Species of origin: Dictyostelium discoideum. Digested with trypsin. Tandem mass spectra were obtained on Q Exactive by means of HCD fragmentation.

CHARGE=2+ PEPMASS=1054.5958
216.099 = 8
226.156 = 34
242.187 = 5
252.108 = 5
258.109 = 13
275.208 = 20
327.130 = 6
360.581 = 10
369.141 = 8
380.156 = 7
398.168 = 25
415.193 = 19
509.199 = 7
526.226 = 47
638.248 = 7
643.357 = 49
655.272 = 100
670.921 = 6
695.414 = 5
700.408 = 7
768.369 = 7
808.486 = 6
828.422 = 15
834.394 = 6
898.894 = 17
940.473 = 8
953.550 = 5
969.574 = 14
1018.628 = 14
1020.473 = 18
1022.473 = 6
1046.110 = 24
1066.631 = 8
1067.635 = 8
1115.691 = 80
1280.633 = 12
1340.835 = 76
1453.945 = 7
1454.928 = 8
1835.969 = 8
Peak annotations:
275.208,y2
695.414,y6
808.486,y7
1018.628,y9
1115.691,y10
1340.835,y12
670.921,y12^2
398.168,b4
526.226,b5
655.272,b6
380.156,b4-H2O
509.199,b5-NH3
638.248,b6-NH3
216.099,int(SQ)
226.156,int(PK)
242.187,int(LK)
258.109,int(QE)
415.193,int(ASQQ)
Peptide: (pyro)-QASQQELPKPPILSGYLKK
Confidence: secure, 99%
Mods: cyclisation to pyroglutamate on the N-terminus | Mass error: +4.4 ppm | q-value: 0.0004 | Residues whose order the peaks leave open: Q1-Q4, P8-K9, P11-I12, S14-L17